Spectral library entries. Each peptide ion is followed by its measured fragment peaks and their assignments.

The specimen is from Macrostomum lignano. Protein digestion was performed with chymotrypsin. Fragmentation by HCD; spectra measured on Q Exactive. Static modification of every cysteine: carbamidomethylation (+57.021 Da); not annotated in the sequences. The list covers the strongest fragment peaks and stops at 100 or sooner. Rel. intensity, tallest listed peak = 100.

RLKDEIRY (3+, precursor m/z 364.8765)
102.055 (rel. 10) "E immonium"
110.072 (rel. 18)
112.087 (rel. 8) "R-NH3 immonium"
115.087 (rel. 4)
120.081 (rel. 22)
129.102 (rel. 100)
130.065 (rel. 13)
132.081 (rel. 8)
132.102 (rel. 7)
133.043 (rel. 7)
136.076 (rel. 35) "Y immonium"
156.077 (rel. 4)
157.108 (rel. 17)
159.092 (rel. 28)
165.055 (rel. 13)
167.093 (rel. 4)
173.128 (rel. 8)
175.119 (rel. 9)
182.081 (rel. 17) "y1"
183.149 (rel. 8)
188.070 (rel. 27)
190.642 (rel. 4) "b3-H2O++"
197.129 (rel. 11)
205.097 (rel. 7)
211.144 (rel. 6)
217.082 (rel. 12)
225.171 (rel. 10)
242.197 (rel. 31) "a2"
248.155 (rel. 15) "b4-H2O++"
251.047 (rel. 15)
252.050 (rel. 23)
253.166 (rel. 10) "b2-NH3"
257.160 (rel. 22) "b4++"
270.192 (rel. 39) "b2"
277.021 (rel. 13)
287.219 (rel. 18)
288.202 (rel. 15)
297.994 (rel. 8)
298.008 (rel. 14)
304.519 (rel. 9)
310.522 (rel. 27)
321.155 (rel. 8) "y2-NH3"
338.182 (rel. 23) "y2"
352.000 (rel. 9)
398.287 (rel. 14) "b3"
417.245 (rel. 10)
429.732 (rel. 13)
451.266 (rel. 39) "y3"
465.280 (rel. 10)
532.271 (rel. 8)
562.295 (rel. 7) "y4-H2O"
580.308 (rel. 20) "y4"
695.335 (rel. 19) "y5"
Assignment confidence: 99%

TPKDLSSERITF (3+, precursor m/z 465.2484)
101.071 (rel. 14)
102.055 (rel. 2) "E immonium"
103.055 (rel. 3)
115.087 (rel. 3)
120.081 (rel. 100) "F immonium"
127.087 (rel. 6)
129.066 (rel. 13)
129.102 (rel. 95)
136.076 (rel. 3)
139.087 (rel. 3)
153.102 (rel. 3)
155.082 (rel. 6)
157.097 (rel. 9)
166.086 (rel. 50) "y1"
169.097 (rel. 5)
171.113 (rel. 11) "a2"
183.113 (rel. 3)
183.149 (rel. 18)
185.092 (rel. 11)
187.108 (rel. 5)
196.061 (rel. 3)
199.108 (rel. 7) "b2"
200.139 (rel. 8)
201.123 (rel. 2)
209.017 (rel. 6)
209.030 (rel. 11)
211.144 (rel. 10)
212.041 (rel. 6)
213.087 (rel. 11)
213.639 (rel. 4)
215.103 (rel. 4)
215.139 (rel. 6)
226.118 (rel. 9)
226.155 (rel. 10)
244.129 (rel. 6)
257.155 (rel. 4)
264.163 (rel. 9)
267.133 (rel. 7) "y2"
272.124 (rel. 8)
281.113 (rel. 9)
285.168 (rel. 3)
298.674 (rel. 3)
307.678 (rel. 8)
309.191 (rel. 3) "b3-H2O"
312.191 (rel. 28)
326.170 (rel. 3)
341.182 (rel. 5) "internal-PKD"
354.213 (rel. 3)
356.157 (rel. 3)
373.182 (rel. 3) "internal-SER"
386.203 (rel. 3)
390.716 (rel. 6)
399.691 (rel. 3)
408.203 (rel. 7)
408.712 (rel. 4)
409.208 (rel. 10)
424.729 (rel. 7)
426.271 (rel. 4)
427.218 (rel. 7)
442.231 (rel. 7) "b4"
457.239 (rel. 3)
469.241 (rel. 4)
473.256 (rel. 21)
480.245 (rel. 4)
507.765 (rel. 11) "b9++"
530.769 (rel. 3)
536.319 (rel. 6) "y4"
550.307 (rel. 4)
551.282 (rel. 6)
555.313 (rel. 5) "b5"
564.306 (rel. 4) "b10++"
570.290 (rel. 3)
587.313 (rel. 3)
634.319 (rel. 7)
652.327 (rel. 3)
665.354 (rel. 7) "y5"
735.369 (rel. 7) "y6-NH3"
752.394 (rel. 17) "y6"
839.422 (rel. 4) "y7"
848.449 (rel. 5)
945.503 (rel. 6)
Assignment confidence: 99%